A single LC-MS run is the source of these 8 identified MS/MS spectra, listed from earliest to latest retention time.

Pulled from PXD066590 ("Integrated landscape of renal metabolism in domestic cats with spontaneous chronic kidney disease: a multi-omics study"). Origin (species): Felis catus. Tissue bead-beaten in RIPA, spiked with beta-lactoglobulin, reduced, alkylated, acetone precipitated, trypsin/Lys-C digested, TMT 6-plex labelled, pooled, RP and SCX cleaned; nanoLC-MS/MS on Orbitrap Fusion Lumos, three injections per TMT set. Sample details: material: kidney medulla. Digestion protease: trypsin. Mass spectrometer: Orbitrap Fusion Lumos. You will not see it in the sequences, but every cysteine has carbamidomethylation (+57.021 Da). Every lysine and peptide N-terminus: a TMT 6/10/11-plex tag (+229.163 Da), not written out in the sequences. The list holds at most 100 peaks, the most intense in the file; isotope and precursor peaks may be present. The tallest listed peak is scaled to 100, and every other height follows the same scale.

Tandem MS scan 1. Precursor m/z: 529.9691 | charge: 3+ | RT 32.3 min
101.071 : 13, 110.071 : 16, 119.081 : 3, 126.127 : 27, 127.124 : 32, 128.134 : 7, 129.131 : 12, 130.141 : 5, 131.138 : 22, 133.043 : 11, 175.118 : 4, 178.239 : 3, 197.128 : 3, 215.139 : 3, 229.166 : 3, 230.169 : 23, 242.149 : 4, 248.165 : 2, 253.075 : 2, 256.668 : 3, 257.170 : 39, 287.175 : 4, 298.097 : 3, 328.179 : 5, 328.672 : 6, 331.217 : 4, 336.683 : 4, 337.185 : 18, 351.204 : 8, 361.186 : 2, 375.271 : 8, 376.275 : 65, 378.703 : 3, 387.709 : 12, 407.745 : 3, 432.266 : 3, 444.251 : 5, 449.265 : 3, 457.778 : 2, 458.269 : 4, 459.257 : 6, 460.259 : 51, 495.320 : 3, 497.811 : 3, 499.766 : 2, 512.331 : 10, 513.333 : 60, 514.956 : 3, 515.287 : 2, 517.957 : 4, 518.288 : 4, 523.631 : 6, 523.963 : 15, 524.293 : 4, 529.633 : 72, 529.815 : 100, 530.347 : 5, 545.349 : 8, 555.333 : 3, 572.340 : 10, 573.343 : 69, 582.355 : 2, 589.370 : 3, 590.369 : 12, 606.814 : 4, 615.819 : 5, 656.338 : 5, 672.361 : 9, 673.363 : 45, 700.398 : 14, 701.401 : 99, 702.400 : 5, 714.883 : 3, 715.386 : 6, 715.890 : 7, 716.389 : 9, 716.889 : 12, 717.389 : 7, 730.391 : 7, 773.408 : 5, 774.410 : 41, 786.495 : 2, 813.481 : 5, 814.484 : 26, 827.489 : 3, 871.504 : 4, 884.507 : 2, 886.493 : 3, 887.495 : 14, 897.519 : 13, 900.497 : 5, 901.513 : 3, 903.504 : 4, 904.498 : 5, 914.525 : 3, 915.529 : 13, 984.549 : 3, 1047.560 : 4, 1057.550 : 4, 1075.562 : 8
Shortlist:
#1 TEIQLTCHK (confidence 99%)
Molecular formula: C63[13C]8H120N16[15N]2O20S | Precursor error: -0.1 ppm | Share of listed intensity explained: 66% | Bond coverage: 8 of 8 | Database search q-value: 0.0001 | Measured neutral mass: 1586.885 Da | Order taken from the database: none
Peak annotations: immonium Q 101.071; immonium H 110.071; tag reporter 126.127; tag reporter 127.124; tag reporter 128.134; tag reporter 129.131; tag reporter 130.141; tag reporter 131.138; immonium C(cam) 133.043; internal LT-H2O 197.128; internal LT 215.139; tag ion 230.169; internal IQ 242.149; y2 2+ 257.170; internal CH 298.097; y3-NH3 2+ 328.672; b1 331.217; y3 2+ 337.185; y1 376.275; y4-H2O 2+ 378.703; y4 2+ 387.709; a2 432.266; y5 2+ 444.251; b2 460.259; y2-H2O 495.320; y6-NH3 2+ 499.766; y2 513.333; parent-H2O 3+ 523.963; parent-H2O 3+ M+1 524.293; a3 545.349; b3-H2O 555.333; b3 573.343; b8 2+ 606.814; y3-NH3 656.338; y3 673.363; b4 701.401; b4 M+1 702.400; y4 774.410; a5 786.495; b5 814.484; y5 887.495; b6-H2O 897.519; b6 915.529; a7 1047.560; b7-H2O 1057.550; b7 1075.562

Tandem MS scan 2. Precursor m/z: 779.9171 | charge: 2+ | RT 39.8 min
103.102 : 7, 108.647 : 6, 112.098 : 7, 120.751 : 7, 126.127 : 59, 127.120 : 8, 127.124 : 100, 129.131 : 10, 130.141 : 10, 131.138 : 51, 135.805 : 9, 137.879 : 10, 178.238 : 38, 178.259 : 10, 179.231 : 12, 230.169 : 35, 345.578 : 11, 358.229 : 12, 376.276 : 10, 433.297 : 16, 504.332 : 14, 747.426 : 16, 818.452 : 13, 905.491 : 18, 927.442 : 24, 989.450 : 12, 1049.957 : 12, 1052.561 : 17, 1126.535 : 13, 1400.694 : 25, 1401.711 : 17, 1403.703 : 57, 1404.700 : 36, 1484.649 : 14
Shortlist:
#1 GGYFSGEQAGK (confidence 99%)
Molecular formula: C64[13C]8H109N15[15N]2O21 | Precursor error: +0.2 ppm | Share of listed intensity explained: 56% | Bond coverage: 7 of 10 | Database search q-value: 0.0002 | Measured neutral mass: 1557.820 Da | Order taken from the database: G1-Y3, G6-E7
Peak annotations: tag reporter 126.127; tag reporter 127.120; tag reporter 127.124; tag reporter 129.131; tag reporter 130.141; tag reporter 131.138; tag ion 230.169; y1 376.276; y2 433.297; y3 504.332; y6 818.452; y7 905.491; b7 927.442; y8 1052.561; b9 1126.535

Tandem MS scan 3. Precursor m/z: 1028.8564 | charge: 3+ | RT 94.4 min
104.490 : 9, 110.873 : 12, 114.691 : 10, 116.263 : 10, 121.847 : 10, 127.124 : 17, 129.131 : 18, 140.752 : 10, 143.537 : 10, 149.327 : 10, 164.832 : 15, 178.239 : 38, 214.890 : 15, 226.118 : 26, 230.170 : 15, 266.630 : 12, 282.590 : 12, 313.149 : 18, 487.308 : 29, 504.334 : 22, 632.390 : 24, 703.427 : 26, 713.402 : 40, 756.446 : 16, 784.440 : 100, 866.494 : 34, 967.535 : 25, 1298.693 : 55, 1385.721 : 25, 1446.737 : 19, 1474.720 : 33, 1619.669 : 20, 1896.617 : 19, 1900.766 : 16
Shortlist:
#1 LGSPEAPSSSSTGSPQSPSFTYAQQK (confidence 90%)
Molecular formula: C128[13C]8H212N32[15N]2O47 | Precursor error: +0.7 ppm | Share of listed intensity explained: 68% | Bond coverage: 11 of 25 | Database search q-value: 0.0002 | Measured neutral mass: 3083.547 Da | Order taken from the database: L1-S3, P4-E5, P7-S14, P15-Q16, P18-F20, Q25-K26
Peak annotations: tag reporter 127.124; tag reporter 129.131; internal PQ 226.118; tag ion 230.170; internal SPQ 313.149; b3 487.308; y2 504.334; y3 632.390; y4 703.427; b5 713.402; a6 756.446; b6 784.440; y5 866.494; y6 967.535; y9 1298.693; y10 1385.721; b14 1474.720

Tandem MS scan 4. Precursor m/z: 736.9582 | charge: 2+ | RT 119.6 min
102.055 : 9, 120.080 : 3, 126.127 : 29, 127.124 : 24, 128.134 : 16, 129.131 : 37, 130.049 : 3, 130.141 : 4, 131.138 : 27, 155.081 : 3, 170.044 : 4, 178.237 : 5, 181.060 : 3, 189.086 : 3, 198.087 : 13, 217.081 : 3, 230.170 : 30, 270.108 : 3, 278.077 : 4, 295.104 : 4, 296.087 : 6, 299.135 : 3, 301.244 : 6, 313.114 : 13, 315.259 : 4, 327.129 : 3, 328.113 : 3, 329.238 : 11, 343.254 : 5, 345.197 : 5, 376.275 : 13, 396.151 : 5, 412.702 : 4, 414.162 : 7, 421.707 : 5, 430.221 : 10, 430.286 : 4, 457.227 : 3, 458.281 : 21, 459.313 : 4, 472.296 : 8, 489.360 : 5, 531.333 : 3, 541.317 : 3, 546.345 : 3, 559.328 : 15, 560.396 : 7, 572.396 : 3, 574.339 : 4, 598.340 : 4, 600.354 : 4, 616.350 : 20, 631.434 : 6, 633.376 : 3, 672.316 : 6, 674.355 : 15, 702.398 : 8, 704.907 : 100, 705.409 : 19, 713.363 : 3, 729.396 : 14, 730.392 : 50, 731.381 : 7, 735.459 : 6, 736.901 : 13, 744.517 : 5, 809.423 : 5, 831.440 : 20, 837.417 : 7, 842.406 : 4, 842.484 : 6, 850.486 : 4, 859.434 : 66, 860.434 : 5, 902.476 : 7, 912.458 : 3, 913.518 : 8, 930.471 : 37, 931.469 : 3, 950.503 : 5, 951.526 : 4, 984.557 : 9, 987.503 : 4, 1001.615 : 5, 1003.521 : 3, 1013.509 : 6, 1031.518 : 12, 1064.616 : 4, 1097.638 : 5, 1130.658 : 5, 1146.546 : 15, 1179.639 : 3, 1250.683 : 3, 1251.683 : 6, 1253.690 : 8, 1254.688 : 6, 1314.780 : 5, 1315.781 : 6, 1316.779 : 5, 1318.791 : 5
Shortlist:
#1 IEQELAAIK (confidence 90%)
Molecular formula: C61[13C]8H119N13[15N]2O19 | Precursor error: +0.2 ppm | Share of listed intensity explained: 29% | Bond coverage: 8 of 8 | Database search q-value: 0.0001 | Measured neutral mass: 1471.902 Da | Order taken from the database: none
Peak annotations: immonium E 102.055; tag reporter 126.127; tag reporter 127.124; tag reporter 128.134; tag reporter 129.131; tag reporter 130.141; tag reporter 131.138; tag ion 230.170; a1 315.259; b1 343.254; y1 376.275; b2 472.296; y2 489.360; y3 560.396; b3 600.354; y4 631.434; b4 729.396; y5 744.517; b5 842.484; b6 913.518; b7 984.557; y7 1001.615; b8 1097.638; y8 1130.658

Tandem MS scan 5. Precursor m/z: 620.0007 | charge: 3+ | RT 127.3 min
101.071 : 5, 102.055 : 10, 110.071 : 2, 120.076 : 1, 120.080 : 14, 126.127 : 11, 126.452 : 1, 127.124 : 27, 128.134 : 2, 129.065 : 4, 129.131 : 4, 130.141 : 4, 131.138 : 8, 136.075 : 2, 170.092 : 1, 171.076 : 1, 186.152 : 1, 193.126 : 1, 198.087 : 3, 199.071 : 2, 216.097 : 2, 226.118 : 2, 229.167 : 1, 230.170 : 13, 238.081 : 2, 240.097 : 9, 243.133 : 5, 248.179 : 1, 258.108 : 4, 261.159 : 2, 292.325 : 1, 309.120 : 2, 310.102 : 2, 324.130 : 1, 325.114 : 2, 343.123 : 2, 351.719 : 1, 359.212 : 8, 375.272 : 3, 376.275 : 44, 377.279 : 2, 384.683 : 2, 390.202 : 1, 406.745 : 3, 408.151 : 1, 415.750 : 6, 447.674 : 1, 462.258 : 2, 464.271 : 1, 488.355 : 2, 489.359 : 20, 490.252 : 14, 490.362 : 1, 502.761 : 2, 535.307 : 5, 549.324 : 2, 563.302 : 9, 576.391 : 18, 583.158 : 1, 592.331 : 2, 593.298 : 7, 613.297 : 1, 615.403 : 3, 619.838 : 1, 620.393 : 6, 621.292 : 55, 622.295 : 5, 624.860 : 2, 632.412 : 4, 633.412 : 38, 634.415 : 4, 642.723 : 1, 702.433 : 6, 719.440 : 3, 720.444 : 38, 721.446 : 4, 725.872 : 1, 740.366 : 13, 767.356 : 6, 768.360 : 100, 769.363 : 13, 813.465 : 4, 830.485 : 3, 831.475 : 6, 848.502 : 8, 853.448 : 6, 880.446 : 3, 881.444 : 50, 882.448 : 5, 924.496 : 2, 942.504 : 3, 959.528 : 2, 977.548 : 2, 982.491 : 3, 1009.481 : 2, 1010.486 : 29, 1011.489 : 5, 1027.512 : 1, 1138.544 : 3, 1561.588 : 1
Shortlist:
#1 EMMFLEQSGSLK (confidence 99%)
Molecular formula: C76[13C]8H138N16[15N]2O24S2 | Precursor error: +1.1 ppm | Share of listed intensity explained: 78% | Bond coverage: 10 of 11 | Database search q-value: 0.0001 | Measured neutral mass: 1856.980 Da | Order taken from the database: M3-F4
Peak annotations: immonium Q 101.071; immonium E 102.055; immonium F 120.080; tag reporter 126.127; tag reporter 127.124; tag reporter 128.134; tag reporter 129.131; tag reporter 130.141; tag reporter 131.138; internal QS-H2O 198.087; internal QS 216.097; tag ion 230.170; internal EQ-H2O 240.097; internal LE 243.133; internal EQ 258.108; internal FL 261.159; y5-H2O 2+ 351.719; b1 359.212; y1 376.275; y1 M+1 377.279; internal FLE 390.202; y6-H2O 2+ 415.750; a2 462.258; y2 489.359; b2 490.252; y2 M+1 490.362; y3 576.391; a3 593.298; y4-H2O 615.403; y4 633.412; y4 M+1 634.415; y5-H2O 702.433; y5 720.444; y5 M+1 721.446; a4 740.366; b4 768.360; b4 M+1 769.363; y6-H2O 830.485; y6-NH3 831.475; y6 848.502; a5 853.448; b5 881.444; b5 M+1 882.448; y7-H2O 959.528; y7 977.548; a6 982.491; b6 1010.486; b6 M+1 1011.489; b7 1138.544

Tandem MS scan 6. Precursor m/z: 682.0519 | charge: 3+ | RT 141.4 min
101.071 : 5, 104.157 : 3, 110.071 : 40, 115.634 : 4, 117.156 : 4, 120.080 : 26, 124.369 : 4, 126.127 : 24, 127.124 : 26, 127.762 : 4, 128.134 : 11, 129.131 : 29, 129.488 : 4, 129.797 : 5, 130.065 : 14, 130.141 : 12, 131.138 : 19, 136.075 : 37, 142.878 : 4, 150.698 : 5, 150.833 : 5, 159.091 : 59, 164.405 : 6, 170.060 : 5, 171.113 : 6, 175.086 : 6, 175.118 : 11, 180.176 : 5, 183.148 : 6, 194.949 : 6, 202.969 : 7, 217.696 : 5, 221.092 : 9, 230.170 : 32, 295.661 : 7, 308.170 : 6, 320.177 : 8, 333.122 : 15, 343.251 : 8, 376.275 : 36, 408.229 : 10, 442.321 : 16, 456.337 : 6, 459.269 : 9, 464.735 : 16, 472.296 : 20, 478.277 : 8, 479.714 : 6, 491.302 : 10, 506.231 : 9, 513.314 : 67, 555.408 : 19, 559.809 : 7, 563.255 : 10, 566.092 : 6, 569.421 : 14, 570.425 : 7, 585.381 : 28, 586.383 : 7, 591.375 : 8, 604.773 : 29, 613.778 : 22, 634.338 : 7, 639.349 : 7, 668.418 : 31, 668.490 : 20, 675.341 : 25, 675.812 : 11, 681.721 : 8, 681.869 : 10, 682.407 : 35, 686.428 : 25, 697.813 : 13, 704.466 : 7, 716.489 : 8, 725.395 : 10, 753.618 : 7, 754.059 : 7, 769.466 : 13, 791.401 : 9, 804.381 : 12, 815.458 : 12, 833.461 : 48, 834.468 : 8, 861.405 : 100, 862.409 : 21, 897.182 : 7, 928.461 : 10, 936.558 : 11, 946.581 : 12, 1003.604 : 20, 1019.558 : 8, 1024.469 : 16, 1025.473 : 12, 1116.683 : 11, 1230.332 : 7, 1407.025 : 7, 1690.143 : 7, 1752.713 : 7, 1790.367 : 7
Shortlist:
#1 VLLIYDGIHYDPLQR (confidence 99%)
Molecular formula: C93[13C]4H151N22[15N]O25 | Precursor error: -0.8 ppm | Share of listed intensity explained: 31% | Bond coverage: 9 of 14 | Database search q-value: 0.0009 | Measured neutral mass: 2043.134 Da | Order taken from the database: V1-L2, Y5-D6, Y10-D11, P12-Q14
Peak annotations: immonium Q 101.071; immonium H 110.071; tag reporter 126.127; tag reporter 127.124; tag reporter 128.134; tag reporter 129.131; tag reporter 130.141; tag reporter 131.138; immonium Y 136.075; y1 175.118; tag ion 230.170; internal GIH 308.170; b2 442.321; y7 2+ 464.735; y4 513.314; b3 555.408; b4 668.490; y6 791.401; y7 928.461; b6 946.581; b7 1003.604; b8 1116.683

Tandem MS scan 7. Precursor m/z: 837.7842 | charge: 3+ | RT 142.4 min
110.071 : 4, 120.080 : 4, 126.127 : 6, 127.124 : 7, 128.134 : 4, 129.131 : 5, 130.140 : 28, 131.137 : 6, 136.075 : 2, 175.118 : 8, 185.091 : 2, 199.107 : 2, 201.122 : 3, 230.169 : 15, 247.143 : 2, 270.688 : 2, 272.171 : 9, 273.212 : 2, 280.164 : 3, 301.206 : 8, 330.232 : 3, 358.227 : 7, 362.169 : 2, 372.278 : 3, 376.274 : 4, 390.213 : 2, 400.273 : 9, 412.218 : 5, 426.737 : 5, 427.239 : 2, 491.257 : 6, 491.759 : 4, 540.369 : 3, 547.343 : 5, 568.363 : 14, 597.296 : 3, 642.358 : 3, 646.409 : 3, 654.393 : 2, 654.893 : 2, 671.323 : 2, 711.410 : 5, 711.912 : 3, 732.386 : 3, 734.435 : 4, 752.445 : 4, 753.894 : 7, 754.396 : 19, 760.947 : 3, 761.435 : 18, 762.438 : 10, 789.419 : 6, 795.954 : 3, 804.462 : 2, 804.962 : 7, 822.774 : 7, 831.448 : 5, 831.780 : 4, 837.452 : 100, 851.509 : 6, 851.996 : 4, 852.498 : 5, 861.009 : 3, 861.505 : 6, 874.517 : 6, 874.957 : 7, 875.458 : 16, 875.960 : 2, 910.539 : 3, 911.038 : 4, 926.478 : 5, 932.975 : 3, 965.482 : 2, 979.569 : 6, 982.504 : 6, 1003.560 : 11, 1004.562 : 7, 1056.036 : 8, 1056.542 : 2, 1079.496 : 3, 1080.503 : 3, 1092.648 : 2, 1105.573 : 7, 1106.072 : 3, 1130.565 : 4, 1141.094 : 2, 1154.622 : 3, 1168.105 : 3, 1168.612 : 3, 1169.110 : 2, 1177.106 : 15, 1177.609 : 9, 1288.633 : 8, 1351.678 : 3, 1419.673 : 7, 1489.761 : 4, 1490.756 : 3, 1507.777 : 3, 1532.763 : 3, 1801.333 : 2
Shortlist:
#1 QPIPSVQLMGTGFHFLAGEPR (confidence 99%)
Molecular formula: C112[13C]4H180N29[15N]O30S | Precursor error: +0.0 ppm | Share of listed intensity explained: 30% | Bond coverage: 13 of 20 | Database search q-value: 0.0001 | Measured neutral mass: 2510.331 Da | Order taken from the database: P2-I3, P4-S5, G10-T11, G12-F13, L16-E19
Peak annotations: immonium H 110.071; immonium F 120.080; tag reporter 126.127; tag reporter 127.124; tag reporter 128.134; tag reporter 129.131; tag reporter 130.140; tag reporter 131.137; y1 175.118; tag ion 230.169; y2 272.171; a1 330.232; b1 358.227; internal PSVQ 412.218; a3 540.369; b3 568.363; y6 642.358; b5-H2O 734.435; b5 752.445; y7 789.419; b6 851.509; y8 926.478; b7 979.569; b8 1092.648; y10 1130.565; y12 1288.633; y13 1419.673; y14 1532.763

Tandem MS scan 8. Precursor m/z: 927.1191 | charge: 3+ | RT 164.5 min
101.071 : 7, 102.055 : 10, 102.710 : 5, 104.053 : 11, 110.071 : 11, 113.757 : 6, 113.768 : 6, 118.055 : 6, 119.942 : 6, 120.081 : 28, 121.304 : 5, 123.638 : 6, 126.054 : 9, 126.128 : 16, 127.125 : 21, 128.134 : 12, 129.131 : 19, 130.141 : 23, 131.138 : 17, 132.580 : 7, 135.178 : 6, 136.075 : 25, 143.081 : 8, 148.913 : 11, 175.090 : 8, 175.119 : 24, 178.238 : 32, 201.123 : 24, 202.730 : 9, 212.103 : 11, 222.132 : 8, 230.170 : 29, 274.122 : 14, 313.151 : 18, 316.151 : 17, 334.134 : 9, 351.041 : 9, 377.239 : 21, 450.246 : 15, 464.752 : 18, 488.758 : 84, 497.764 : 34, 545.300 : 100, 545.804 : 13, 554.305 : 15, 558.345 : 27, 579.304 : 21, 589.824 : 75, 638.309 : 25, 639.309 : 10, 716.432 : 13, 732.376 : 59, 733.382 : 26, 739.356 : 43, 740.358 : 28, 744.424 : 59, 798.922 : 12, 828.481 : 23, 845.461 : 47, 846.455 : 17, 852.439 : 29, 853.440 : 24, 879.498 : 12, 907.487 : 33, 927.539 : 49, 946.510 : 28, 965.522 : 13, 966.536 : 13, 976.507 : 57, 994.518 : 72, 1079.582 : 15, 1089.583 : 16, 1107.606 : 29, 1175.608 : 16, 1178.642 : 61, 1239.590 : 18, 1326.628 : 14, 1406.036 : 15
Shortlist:
#1 FPEELTQTFMSCNLITGMFQR (confidence 99%)
Molecular formula: C120[13C]4H192N29[15N]O36S3 | Precursor error: -1.0 ppm | Share of listed intensity explained: 35% | Bond coverage: 13 of 20 | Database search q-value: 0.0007 | Measured neutral mass: 2778.335 Da | Order taken from the database: P2-E4, Q7-T8, F9-M10, C12-N13, G17-M18, F19-Q20
Peak annotations: immonium Q 101.071; immonium E 102.055; immonium M 104.053; immonium F 120.081; tag reporter 126.128; tag reporter 127.125; tag reporter 128.134; tag reporter 129.131; tag reporter 130.141; tag reporter 131.138; y1 175.119; tag ion 230.170; b1 377.239; y3 450.246; y5 638.309; y5 M+1 639.309; b4 732.376; b4 M+1 733.382; y6 739.356; y6 M+1 740.358; b5 845.461; y7 852.439; y7 M+1 853.440; b6 946.510; y8 965.522; b8 1175.608; y10 1239.590; y11 1326.628